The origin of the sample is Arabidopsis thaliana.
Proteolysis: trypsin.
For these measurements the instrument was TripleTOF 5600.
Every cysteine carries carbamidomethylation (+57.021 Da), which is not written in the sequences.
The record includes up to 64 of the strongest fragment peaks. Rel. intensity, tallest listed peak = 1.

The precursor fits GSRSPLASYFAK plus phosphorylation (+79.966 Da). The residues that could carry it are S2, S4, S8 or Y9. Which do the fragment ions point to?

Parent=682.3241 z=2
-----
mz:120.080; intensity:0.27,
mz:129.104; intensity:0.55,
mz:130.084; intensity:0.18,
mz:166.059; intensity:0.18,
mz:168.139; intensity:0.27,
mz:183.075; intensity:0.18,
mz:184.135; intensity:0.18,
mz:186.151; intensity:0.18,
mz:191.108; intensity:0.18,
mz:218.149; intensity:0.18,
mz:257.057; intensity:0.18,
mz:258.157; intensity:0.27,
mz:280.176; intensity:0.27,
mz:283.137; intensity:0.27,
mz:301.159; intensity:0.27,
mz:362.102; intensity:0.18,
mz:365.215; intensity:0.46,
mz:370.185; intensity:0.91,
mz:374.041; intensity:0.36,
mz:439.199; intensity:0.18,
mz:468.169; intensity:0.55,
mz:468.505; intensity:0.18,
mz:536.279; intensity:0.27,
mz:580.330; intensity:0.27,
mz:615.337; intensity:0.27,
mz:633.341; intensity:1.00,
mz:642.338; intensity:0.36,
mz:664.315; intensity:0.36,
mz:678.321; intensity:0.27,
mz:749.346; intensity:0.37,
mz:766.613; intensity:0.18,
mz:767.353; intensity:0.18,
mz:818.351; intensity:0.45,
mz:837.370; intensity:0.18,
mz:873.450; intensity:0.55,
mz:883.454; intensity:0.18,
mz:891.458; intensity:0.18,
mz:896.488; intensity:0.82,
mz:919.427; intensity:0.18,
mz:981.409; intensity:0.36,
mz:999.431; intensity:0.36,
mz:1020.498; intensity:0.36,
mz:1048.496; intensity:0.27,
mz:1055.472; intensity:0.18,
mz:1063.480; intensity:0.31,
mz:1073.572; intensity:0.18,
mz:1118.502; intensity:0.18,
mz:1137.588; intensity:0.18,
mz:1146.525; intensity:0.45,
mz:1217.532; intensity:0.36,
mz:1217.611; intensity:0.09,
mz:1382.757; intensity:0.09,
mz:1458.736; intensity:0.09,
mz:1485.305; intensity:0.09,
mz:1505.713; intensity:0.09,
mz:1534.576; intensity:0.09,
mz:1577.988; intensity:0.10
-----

S4 is the modified position, so the peptide reads GSRS(ph)PLASYFAK. When tested against b(3) at 301.159 and y(9) at 1063.480, the placement at S4 holds and the placement at S2 does not. Agreement with b(4) at 468.169, b(7) at 749.346 and y(8) at 896.488 is found for S4 but not for S8. Supporting ion data: b(4) at 468.169, b(7) at 749.346 and y(8) at 896.488. Fit: S4, not Y9.

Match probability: 98%
Explained peaks: 633.341 -> prec-H3PO4++; 370.185 -> b(4)-H3PO4; 896.488 -> y(8); 468.169 -> b(4); 365.215 -> y(3); 818.351 -> b(8)-H2O; 749.346 -> b(7); 981.409 -> b(9)-H2O; 999.431 -> b(9); 1217.532 -> b(11); 1063.480 -> y(9); 120.080 -> imm(F); 301.159 -> b(3); 580.330 -> b(6)-H3PO4; 130.084 -> y(1)-NH3; 218.149 -> y(2)